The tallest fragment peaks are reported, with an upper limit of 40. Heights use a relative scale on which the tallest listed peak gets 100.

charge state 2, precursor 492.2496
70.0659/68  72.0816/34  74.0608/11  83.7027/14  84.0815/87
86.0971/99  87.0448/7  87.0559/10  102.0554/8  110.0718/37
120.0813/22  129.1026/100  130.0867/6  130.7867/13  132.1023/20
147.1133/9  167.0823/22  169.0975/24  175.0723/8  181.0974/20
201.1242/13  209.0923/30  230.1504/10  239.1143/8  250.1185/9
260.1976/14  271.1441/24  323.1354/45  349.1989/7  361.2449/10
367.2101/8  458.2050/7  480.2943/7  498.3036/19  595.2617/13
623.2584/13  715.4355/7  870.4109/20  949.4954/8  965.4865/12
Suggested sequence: [Gln->pyro-Glu]-QPNYHTKL - 99%
Modified residues: cyclisation to pyroglutamate on the N-terminus
Error: -2.6 ppm
Intensity explained: 59%
Bond coverage: 6 of 7
Species: Homo sapiens
Residues whose order the peaks leave open: Q1-P2
Marked peaks: immonium L/I 86.10, immonium K-NH3 84.08, immonium P 70.07, b3 323.14, immonium H 110.07, b2 209.09, a2 181.10, y1 132.10, y4 498.30, y2 260.20, a5 595.26, b5 623.26, immonium T 74.06, immonium N 87.06, y3 361.24, internal-TK 230.15, internal-HTK 367.21, internal-HT 239.11, y4-H2O 480.29, internal-HTK-H2O 349.20

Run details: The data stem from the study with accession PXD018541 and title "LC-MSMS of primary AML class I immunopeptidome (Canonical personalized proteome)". The biological material was derived from Homo sapiens. Sample details: material: leukemic blasts; clinical group: acute myeloid leukemia; extract: MHC class I peptides. Which protease was used? None; the peptides were measured undigested. The mass spectrometer used for acquisition was Q Exactive HF.